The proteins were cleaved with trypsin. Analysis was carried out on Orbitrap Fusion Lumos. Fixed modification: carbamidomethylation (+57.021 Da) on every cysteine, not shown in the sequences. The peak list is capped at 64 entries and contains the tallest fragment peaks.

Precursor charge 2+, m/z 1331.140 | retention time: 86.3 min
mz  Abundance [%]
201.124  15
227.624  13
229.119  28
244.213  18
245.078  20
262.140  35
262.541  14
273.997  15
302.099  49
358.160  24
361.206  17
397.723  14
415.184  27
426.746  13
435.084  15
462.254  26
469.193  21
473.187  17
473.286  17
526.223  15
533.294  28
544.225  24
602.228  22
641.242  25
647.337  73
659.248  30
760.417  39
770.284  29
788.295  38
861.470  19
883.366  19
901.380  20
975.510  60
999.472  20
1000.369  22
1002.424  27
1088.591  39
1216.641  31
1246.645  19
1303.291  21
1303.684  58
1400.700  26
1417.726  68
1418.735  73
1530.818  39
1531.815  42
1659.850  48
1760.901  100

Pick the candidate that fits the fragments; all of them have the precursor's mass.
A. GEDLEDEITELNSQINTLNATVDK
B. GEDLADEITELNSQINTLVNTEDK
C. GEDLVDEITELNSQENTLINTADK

Option A. How many b and y ions does each candidate match? 22 for A, 3 for B and 4 for C.

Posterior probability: 99%
Interpreted peaks: 201.12 is int(TV), 229.12 is int(DL), 245.08 is int(ED), 262.14 is y2, 302.10 is b3, 358.16 is int(EDL), 361.21 is y3, 415.18 is b4, 462.25 is y4, 473.19 is int(DLED), 526.22 is b5-H2O, 533.29 is y5, 544.23 is b5, 641.24 is b6-H2O, 647.34 is y6, 659.25 is b6, 760.42 is y7, 770.28 is b7-H2O, 788.30 is b7, 861.47 is y8, 883.37 is b8-H2O, 901.38 is b8, 975.51 is y9, 1002.42 is b9, 1088.59 is y10, 1216.64 is y11, 1303.68 is y12, 1400.70 is y13-NH3, 1417.73 is y13, 1418.74 is y13 isotope, 1530.82 is y14, 1531.82 is y14 isotope, 1659.85 is y15, 1760.90 is y16